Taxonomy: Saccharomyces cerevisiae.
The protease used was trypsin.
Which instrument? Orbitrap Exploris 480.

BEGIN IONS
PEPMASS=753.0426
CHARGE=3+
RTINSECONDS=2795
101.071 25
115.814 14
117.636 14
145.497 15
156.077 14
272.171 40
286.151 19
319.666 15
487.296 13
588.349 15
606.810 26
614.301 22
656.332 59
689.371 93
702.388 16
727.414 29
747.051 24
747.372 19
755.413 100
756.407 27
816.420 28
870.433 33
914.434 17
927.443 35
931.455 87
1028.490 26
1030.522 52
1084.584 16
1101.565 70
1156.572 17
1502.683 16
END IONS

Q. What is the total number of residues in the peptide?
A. Its length is 21 residues.

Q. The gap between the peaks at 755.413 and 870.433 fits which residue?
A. The gap equals 115.020 and corresponds to asparagine (N) with deamidation, which has a residue mass of 115.027.

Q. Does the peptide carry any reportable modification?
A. Yes, the peptide bears deamidation on N8.

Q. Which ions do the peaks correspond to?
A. 272.17 [y2], 487.30 [y4], 588.35 [y5], 702.39 [y6], 816.42 [y7], 931.46 [y8], 1030.52 [y9], 1101.57 [y10], 286.15 [b2], 656.33 [b6], 755.41 [b7], 870.43 [b8], 927.44 [b9], 1028.49 [b10], 1156.57 [b11], 614.30 [b12(2+)], 914.43 [y8-NH3], 606.81 [y11-NH3(2+)], 319.67 [b6-H2O(2+)], 747.05 [precursor-H2O(3+)], 747.37 [precursor-NH3(3+)], 101.07 [imm(Q)]

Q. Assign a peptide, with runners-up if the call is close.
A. REPTTAVN(deam)GTQAVDNNTSKPR (confidence 98%)

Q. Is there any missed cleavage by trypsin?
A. 1; cleavage was missed after R1.

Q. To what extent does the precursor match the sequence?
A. The computed m/z is 753.0438; the error is therefore -1.5 ppm.

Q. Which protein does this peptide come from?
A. Cytochrome oxidase assembly protein SHY1 (SHY1, P53266), residues 284 to 304.

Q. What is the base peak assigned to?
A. What appears at m/z 755.413 is b7, namely the first 7 residues (REPTTAV), charge 1+.